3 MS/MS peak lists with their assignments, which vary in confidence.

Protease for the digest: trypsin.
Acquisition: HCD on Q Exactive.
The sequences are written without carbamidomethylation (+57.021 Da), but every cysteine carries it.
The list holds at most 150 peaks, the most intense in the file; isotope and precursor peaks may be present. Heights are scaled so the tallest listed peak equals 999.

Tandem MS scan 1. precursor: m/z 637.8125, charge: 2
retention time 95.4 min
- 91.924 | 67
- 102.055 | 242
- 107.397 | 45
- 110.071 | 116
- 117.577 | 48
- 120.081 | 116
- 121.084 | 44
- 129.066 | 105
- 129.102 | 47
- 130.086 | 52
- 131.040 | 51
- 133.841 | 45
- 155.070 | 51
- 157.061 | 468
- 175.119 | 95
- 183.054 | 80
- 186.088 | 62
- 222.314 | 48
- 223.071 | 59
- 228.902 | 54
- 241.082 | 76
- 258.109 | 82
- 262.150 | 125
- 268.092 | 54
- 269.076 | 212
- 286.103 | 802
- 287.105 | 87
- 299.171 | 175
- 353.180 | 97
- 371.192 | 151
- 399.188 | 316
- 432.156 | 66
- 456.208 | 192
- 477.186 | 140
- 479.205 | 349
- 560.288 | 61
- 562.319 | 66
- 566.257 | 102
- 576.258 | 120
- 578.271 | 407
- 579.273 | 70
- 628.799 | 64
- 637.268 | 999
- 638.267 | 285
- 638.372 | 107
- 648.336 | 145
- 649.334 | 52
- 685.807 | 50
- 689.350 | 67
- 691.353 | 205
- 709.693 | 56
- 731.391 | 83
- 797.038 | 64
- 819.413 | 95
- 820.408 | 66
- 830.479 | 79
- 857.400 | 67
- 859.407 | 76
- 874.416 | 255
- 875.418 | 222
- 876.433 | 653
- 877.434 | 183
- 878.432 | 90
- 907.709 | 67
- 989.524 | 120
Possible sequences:
* (+27.99)-QEIGQIVGCSR (confidence 90%)
Fragment matches: 102.055 is E immonium, 129.066 is a1, 157.061 is b1, 175.119 is y1, 186.088 is internal-GQ, 258.109 is a2, 262.150 is y2, 268.092 is b2-H2O, 269.076 is b2-NH3, 286.103 is b2, 287.105 is b2 M+1, 299.171 is internal-IGQ, 371.192 is a3, 399.188 is b3, 456.208 is b4, 479.205 is y4, 566.257 is b5-H2O, 578.271 is y5, 579.273 is y5 M+1, 691.353 is y6, 819.413 is y7, 859.407 is y8-NH3, 876.433 is y8, 877.434 is y8 M+1, 878.432 is y8 M+2, 989.524 is y9

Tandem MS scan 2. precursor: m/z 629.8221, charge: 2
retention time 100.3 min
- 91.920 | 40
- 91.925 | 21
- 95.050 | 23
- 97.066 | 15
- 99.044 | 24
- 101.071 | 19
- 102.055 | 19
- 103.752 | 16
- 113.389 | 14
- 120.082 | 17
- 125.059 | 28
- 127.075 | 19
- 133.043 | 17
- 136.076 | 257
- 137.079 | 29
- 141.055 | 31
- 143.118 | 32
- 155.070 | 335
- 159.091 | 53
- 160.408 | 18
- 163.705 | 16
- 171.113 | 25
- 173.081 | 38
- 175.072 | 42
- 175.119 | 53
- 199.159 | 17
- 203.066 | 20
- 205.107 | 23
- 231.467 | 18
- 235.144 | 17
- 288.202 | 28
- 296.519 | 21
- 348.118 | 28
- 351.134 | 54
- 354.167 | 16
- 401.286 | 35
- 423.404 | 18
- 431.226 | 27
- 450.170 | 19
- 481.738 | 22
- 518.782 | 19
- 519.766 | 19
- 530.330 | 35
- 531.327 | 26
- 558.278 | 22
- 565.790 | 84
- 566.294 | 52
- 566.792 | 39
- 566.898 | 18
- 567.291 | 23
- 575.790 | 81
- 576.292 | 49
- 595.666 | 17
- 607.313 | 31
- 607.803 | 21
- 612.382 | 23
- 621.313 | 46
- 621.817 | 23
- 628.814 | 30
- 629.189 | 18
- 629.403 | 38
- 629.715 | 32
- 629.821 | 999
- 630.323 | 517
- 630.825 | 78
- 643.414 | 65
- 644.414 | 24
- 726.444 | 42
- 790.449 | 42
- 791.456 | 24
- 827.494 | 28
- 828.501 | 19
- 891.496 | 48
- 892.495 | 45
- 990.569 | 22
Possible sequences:
* DSYTM(+15.99)LEILR picked at isotope +2 (confidence 90%)
Fragment matches: 102.055 is E immonium, 136.076 is Y immonium, 137.079 is Y immonium M+1, 175.072 is a2, 175.119 is y1, 203.066 is b2, 288.202 is y2, 348.118 is b3-H2O, 401.286 is y3, 518.782 is y8-H2O(2+), 530.330 is y4, 628.814 is prec(2+), 643.414 is y5, 644.414 is y5 M+1, 790.449 is y6, 791.456 is y6 M+1, 827.494 is y7-CH4SO, 828.501 is y7-CH4SO M+1, 891.496 is y7, 892.495 is y7 M+1

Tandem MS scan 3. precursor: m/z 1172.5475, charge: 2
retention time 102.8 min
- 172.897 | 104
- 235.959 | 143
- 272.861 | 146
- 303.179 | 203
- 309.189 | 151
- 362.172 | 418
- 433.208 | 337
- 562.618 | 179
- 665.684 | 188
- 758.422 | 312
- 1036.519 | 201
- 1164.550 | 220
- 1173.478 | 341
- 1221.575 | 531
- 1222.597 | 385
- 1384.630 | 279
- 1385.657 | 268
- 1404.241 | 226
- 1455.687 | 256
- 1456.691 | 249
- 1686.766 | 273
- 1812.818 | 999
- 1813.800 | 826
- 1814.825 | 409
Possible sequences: no confident match